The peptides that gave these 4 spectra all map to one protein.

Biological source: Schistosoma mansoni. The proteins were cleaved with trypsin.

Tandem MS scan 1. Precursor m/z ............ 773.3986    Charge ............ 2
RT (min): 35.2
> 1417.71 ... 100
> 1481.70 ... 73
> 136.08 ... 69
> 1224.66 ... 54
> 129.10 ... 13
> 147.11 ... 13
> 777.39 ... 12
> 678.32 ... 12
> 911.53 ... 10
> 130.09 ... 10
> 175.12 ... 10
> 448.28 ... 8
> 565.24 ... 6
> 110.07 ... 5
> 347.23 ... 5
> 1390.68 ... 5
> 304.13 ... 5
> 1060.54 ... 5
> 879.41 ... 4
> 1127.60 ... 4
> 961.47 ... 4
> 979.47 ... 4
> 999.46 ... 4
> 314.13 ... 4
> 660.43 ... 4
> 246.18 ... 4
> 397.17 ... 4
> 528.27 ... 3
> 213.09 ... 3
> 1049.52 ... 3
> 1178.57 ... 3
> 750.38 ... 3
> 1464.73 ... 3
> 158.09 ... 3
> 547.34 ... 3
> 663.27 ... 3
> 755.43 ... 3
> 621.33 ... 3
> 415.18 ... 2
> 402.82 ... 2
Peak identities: 147.11 -> y1 +K, 246.18 -> y2 +V, 347.23 -> y3 +T, 448.28 -> y4 +T, 547.34 -> y5 +V, 660.43 -> y6 +I, 911.53 -> y8 +HN, 1127.60 -> y10 +DT, 1224.66 -> y11 +P, 999.46 -> b9, 129.10 -> y1-H2O, 130.09 -> y1-NH3, 304.13 -> b3-H2O, 213.09 -> int PD, 314.13 -> int PDT, 565.24 -> int PDTHN, 678.32 -> int PDTHNI, 110.07 -> immonium H, 136.08 -> immonium Y
Putative peptide: ASYPDTHNIVTTVK (0.99)

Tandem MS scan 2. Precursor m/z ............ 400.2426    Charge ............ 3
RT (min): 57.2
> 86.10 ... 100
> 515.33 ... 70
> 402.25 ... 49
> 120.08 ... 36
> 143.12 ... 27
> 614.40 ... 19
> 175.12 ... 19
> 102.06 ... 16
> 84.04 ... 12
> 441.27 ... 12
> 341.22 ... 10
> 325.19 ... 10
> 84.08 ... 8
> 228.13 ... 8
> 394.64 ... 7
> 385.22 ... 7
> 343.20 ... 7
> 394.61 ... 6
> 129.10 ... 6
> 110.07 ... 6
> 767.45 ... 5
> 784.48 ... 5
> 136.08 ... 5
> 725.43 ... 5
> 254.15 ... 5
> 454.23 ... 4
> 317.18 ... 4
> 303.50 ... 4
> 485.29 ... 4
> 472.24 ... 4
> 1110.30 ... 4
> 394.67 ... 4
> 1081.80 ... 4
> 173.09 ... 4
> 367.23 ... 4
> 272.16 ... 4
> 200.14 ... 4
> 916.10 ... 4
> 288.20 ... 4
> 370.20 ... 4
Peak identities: 175.12 -> y1 +R, 288.20 -> y2 +L, 402.25 -> y3 +N, 515.33 -> y4 +I, 614.40 -> y5 +V, 385.22 -> y3-NH3, 725.43 -> y6-H2O, 367.23 -> b4-H2O, 143.12 -> a2, 173.09 -> int TA, 200.14 -> int IN-CO, 228.13 -> int IN, 254.15 -> int GIT-H2O, 272.16 -> int GIT, 341.22 -> int INL, 343.20 -> int GITA, 84.04 -> immonium E-H2O, 86.10 -> immonium L/I, 102.06 -> immonium E
Putative peptide: LGITAEVINLR (0.98)

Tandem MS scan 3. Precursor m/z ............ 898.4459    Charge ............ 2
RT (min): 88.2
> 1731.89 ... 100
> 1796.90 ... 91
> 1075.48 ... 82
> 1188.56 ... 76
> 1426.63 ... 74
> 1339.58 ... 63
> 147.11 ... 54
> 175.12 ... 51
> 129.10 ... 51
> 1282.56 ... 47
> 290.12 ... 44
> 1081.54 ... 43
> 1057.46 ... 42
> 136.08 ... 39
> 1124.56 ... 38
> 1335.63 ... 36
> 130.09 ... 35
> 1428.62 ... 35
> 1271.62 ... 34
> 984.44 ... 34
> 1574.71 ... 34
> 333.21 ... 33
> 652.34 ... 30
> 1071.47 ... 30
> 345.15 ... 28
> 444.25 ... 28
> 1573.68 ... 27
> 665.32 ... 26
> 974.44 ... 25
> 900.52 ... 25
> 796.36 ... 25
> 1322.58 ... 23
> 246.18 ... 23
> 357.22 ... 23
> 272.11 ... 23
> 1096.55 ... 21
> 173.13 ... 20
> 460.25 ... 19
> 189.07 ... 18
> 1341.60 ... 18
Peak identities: 147.11 -> y1 +K, 246.18 -> y2 +V, 333.21 -> y3 +S, 357.22 -> b3 +SLR, 974.44 -> b8, 1075.48 -> b9 +T, 1188.56 -> b10 +I, 1335.63 -> b11 +F, 129.10 -> y1-H2O, 130.09 -> y1-NH3, 444.25 -> y4-NH3, 652.34 -> b6-CH4SO, 1057.46 -> b9-H2O, 1124.56 -> b10-CH4SO, 1271.62 -> b11-CH4SO, 173.13 -> a2
Putative peptide: SLRPM[+15.9949]DEETIFQSVK (0.99)

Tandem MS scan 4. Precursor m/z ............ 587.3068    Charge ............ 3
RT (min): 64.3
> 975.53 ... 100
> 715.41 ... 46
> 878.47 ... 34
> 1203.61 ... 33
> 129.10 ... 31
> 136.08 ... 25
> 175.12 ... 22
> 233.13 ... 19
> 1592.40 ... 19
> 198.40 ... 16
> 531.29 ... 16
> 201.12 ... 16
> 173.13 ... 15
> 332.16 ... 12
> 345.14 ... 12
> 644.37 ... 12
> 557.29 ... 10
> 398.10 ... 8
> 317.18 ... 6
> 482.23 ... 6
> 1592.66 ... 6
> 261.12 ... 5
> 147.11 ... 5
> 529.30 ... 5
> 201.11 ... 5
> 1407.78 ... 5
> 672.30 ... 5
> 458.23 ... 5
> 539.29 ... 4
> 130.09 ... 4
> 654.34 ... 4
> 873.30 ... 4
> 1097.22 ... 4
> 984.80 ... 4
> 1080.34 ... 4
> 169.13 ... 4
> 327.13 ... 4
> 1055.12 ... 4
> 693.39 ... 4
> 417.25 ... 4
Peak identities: 175.12 -> y1 +R, 417.25 -> y3 +LE, 531.29 -> y4 +N, 644.37 -> y5 +L, 715.41 -> y6 +A, 878.47 -> y7 +Y, 975.53 -> y8 +P, 1203.61 -> y10 +PM, 201.12 -> b2 +VT, 557.29 -> b6, 654.34 -> b7 +P, 539.29 -> b6-H2O, 173.13 -> a2, 529.30 -> a6, 233.13 -> int PY-CO, 261.12 -> int PY, 332.16 -> int PYA, 345.14 -> int TGAD, 136.08 -> immonium Y
Putative peptide: VTGADIPMPYALNLER (0.99)

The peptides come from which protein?
Pyruvate dehydrogenase E1 component subunit beta (A0A3Q0KBK2).

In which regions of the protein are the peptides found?
LGITAEVINLR (260-270), SLRPMDEETIFQSVK (271-285), VTGADIPMPYALNLER (326-341), ASYPDTHNIVTTVK (342-355).

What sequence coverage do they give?
16% of the protein: 56 of 361 residues.